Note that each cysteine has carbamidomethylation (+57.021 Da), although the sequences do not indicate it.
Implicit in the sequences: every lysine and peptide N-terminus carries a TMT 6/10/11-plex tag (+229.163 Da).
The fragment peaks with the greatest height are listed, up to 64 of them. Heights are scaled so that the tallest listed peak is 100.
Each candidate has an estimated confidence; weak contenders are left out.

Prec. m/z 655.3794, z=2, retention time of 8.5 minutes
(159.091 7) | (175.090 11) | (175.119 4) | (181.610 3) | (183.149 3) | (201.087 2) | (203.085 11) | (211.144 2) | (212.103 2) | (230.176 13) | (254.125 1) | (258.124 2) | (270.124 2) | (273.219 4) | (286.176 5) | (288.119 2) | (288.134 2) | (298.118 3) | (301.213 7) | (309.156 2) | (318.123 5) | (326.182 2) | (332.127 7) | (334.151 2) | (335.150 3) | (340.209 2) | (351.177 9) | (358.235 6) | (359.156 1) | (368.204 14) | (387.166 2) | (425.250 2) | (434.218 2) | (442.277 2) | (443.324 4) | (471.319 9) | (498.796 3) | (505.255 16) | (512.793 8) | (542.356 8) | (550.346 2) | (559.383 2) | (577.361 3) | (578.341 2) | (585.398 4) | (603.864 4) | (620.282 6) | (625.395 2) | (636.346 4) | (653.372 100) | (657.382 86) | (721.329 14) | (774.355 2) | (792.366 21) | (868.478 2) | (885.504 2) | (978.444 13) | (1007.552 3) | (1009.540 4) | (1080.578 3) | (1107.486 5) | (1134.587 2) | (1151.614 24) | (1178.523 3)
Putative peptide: AGLADPNRPIG (prob. 99%)
Elemental formula: C54[13C]4H97N16[15N]O17; Theoretical neutral mass: 1308.7353 Da; Error: +6.8 ppm; Matched intensity: 55%; Bond coverage: 7 of 10; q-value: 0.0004; Organism: Escherichia coli; Precursor neutral mass: 1308.744 Da; Residues whose order the peaks leave open: P6-N7, P9-G11
Peak identities: y3 286.176, y4 442.277, y6 653.372, y10 1009.540, b1 301.213, b2 358.235, b3 471.319, b4 542.356, b5 657.382, b7 868.478, b8^2+ 512.793, y4-17 425.250, y6-17 636.346, b8-17 1007.552, a1 273.219, a3 443.324, internal PI-28 183.149, internal PI 211.144, internal PN 212.103, internal PNR 368.204, internal PNRPI 578.341

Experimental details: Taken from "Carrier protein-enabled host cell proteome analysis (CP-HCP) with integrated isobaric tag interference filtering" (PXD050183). This sample is of Escherichia coli origin. Experimental condition: strain: DH5-alpha; material: cell lysate digest; medium: LB broth. Cleaved with trypsin. MS instrument: Orbitrap Fusion | fragmentation: HCD.